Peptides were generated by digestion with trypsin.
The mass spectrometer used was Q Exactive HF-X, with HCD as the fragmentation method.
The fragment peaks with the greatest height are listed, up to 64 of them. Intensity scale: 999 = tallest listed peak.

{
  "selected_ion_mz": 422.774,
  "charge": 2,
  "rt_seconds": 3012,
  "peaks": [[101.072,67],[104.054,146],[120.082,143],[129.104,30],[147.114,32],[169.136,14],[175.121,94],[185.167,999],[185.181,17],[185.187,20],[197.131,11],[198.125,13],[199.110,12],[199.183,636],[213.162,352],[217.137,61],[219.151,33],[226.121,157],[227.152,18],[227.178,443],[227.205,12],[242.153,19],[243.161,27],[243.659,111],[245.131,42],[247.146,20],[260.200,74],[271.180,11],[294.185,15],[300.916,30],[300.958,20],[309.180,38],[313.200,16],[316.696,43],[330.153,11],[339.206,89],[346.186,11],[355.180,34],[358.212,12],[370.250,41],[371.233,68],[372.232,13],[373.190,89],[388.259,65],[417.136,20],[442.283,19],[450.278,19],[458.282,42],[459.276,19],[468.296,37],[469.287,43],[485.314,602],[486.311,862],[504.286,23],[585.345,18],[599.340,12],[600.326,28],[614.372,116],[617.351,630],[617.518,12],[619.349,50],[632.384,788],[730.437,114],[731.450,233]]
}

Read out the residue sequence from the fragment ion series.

Taking the precursor at m/z 422.774 with its charge of 2+, we get a neutral mass of 843.533 Da.

The y-ion series, read from the C-terminus, with a start of 19.018 (water plus a proton):
y1 147.114: +128.096 = K
y2 260.200: +113.086 = L/I
y3 388.259: +128.059 = Q
y4 485.314: +97.055 = P
y5 632.384: +147.070 = F
y6 731.450: +99.066 = V
From: last y ion; to: whole peptide (MH+); difference: 113.09 = L/I

The b series is read from the N-terminus and starts from a proton (1.007):
b2 213.162: +212.155 = possibly L/I + V
b 585.345: +372.183 = unidentified residues
From the last b ion up to MH+ less water: 241.19 = possibly K + L/I

Calculated mass 843.522 Da; matched peptide IVFPQLK. Telling L from I takes more than these masses.

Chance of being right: 99%
Fragment assignments: y1 at 147.114, y2 at 260.200, y3 at 388.259, y4 at 485.314, y4^2 at 243.161, y5 at 632.384, y5^2 at 316.696, y6 at 731.450, b2 at 213.162, b5 at 585.345, y1-H2O at 129.104, y3-H2O at 370.250, y3-NH3 at 371.233, a2 at 185.167, int. PQ-CO at 198.125, int. FP-CO at 217.137, int. VF-CO at 219.151, int. PQ at 226.121, int. QL at 242.153, int. FP at 245.131, int. VF at 247.146, int. PQL at 339.206, int. FPQ at 373.190, Q immonium at 101.072, F immonium at 120.082